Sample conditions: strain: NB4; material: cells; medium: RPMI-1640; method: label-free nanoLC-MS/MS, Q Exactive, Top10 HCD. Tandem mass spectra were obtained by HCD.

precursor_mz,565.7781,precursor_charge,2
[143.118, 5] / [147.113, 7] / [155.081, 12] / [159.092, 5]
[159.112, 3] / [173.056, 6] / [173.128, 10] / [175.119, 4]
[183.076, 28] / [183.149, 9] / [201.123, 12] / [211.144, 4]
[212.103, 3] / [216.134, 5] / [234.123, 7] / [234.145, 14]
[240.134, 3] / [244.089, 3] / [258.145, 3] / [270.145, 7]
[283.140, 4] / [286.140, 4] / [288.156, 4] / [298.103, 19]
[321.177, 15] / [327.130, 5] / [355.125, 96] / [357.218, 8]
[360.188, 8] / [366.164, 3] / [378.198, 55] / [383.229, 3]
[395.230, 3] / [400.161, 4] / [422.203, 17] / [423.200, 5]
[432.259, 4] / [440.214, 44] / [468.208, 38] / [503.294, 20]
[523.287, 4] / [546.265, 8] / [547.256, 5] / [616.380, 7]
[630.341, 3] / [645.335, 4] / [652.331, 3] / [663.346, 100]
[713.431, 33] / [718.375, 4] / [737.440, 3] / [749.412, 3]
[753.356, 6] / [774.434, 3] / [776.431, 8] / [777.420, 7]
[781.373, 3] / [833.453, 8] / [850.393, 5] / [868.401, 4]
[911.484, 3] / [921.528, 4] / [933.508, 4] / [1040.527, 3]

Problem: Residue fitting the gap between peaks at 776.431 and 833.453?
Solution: With a residue mass of 57.021, glycine (G) matches the gap of 57.022.

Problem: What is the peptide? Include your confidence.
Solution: [-17.0265]-QADGLVWGSSK - firm, 99%

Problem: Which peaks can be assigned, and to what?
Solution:
147.113: y1+
155.081: a2+
159.092: imm. W
173.056: int. DG
183.076: b2+
216.134: y2-H2O+
234.145: y2+
286.140: int. DGL
298.103: b3+
321.177: y3+
327.130: a4+
355.125: b4+
360.188: y4-H2O+
378.198: y4+
440.214: a5+
468.208: b5+
546.265: y5-H2O+
547.256: y5-NH3+
645.335: y6-H2O+
663.346: y6+
753.356: b7+
776.431: y7+
833.453: y8+

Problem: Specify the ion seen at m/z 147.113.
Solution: Ion: y1+. m/z: 147.113. Corresponds to the last residue (K), charge 1+.

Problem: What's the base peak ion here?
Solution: That peak, m/z 663.346, is y6+: the last 6 residues (VWGSSK), charge 1+.

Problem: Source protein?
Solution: Elongation factor 1-beta (EEF1B2, P24534), residues 166 to 176.